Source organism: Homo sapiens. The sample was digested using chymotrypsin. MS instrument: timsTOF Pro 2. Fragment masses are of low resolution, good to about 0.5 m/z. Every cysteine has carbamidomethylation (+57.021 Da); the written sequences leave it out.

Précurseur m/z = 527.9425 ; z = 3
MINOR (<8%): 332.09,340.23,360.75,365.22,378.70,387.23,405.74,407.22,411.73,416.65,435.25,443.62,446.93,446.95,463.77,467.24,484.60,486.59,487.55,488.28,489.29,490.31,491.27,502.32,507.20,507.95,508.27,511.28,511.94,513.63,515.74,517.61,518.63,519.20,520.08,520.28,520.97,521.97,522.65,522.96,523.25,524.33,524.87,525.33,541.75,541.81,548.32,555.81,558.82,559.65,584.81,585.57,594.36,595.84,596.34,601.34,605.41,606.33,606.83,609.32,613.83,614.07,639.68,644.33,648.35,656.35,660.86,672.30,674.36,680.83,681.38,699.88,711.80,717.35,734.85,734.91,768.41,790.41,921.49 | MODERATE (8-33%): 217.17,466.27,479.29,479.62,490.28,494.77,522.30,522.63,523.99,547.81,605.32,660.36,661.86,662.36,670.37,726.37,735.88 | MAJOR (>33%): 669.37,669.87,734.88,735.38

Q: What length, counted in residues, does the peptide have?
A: Residues: 13.

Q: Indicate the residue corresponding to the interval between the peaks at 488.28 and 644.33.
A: Gap of 156.05 observed, consistent with residue mass 156.10 for arginine (R).

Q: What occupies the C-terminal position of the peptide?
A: It is phenylalanine (F).

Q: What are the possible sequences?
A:
1) LMKDRETNKSRGF - secure

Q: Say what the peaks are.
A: y4 466.27; y5 594.36; y9^2+ 547.81; y10^2+ 605.32; y11^2+ 669.37; y12^2+ 734.88; y12^3+ 490.28; b4 488.28; b5 644.33; b8^2+ 494.77; y11-18^2+ 660.36; a2 217.17; precursor-18^3+ 522.30; y4 isotope 467.24

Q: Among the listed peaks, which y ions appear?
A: y4, y5, y9, y10, y11 and y12.

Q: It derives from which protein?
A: RNA-binding motif protein, X chromosome (RBMX, P38159), residues 39 to 51 (shared; other genes: 1).